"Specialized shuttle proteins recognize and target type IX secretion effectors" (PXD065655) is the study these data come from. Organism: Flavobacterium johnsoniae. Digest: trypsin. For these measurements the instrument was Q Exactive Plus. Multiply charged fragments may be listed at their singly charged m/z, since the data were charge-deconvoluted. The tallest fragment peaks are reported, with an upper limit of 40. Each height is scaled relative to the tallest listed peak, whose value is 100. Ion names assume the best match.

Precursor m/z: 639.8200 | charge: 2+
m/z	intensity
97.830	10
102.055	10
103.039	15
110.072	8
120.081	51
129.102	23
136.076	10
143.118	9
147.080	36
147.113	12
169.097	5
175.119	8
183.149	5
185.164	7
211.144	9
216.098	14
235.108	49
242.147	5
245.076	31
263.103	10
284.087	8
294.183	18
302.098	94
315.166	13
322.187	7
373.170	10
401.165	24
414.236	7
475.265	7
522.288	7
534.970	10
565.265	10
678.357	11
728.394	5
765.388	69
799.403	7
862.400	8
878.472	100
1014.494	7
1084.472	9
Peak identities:
* 175.119 = y1 +R
* 322.187 = y2 +F
* 678.357 = y5 +LNE
* 765.388 = y6 +S
* 878.472 = y7 +I
* 245.076 = b2 +[Formyl]-SE
* 302.098 = b3 +G
* 401.165 = b4 +V
* 284.087 = b3-H2O
* 373.170 = a4
* 315.166 = int SLN
* 102.055 = E immonium
* 120.081 = F immonium
What it could be:
* [Formyl]-SEGVISLNEFR [uncertain]
* S[Formyl]EGVISLNEFR [outside chance]
Too few site-determining ions to place the modification firmly.
Measured neutral mass: 1277.625 Da